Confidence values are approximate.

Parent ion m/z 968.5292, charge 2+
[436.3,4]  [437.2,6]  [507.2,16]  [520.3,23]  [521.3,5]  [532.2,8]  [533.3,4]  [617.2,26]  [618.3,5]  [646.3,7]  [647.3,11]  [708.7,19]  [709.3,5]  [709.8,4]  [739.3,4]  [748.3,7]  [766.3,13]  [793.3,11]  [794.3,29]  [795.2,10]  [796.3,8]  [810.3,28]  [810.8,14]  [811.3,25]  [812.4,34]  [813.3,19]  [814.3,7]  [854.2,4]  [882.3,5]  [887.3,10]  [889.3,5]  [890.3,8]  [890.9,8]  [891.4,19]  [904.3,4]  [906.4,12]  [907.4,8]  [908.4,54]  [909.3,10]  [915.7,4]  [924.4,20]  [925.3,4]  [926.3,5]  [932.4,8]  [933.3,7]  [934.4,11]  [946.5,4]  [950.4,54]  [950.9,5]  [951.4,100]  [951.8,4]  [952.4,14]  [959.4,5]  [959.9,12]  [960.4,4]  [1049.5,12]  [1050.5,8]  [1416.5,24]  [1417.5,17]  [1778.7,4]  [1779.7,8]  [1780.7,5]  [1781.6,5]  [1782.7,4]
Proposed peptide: (tmt)-SPENTEGK(tmt)DGSK(tmt)
Assignment confidence: 0.90
Elemental formula: C73[13C]12H141N18[15N]3O29
Precursor mass error: -4.1 ppm
Matched intensity: 21%
Backbone bonds with an ion: 3 of 11
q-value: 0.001
Observed mass: 1935.044 Da
Assignments: 810.3 -> y11 2+, 617.2 -> y4-H2O, 1416.5 -> b9, 520.3 -> y3, 708.7 -> b9 2+, 1417.5 -> b9 M+1, 1049.5 -> y6, 887.3 -> b6, 1050.5 -> y6 M+1, 926.3 -> b7-H2O, 521.3 -> y3 M+1, 959.4 -> p-H2O 2+

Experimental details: Species in the dataset: Homo sapiens and Bos taurus. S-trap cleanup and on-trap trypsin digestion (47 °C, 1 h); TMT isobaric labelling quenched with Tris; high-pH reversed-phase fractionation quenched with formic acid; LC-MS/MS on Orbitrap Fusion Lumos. For digestion, trypsin was used. Run on Orbitrap Fusion Lumos, fragmented with CID. Fragment m/z values are accurate only to about 0.5.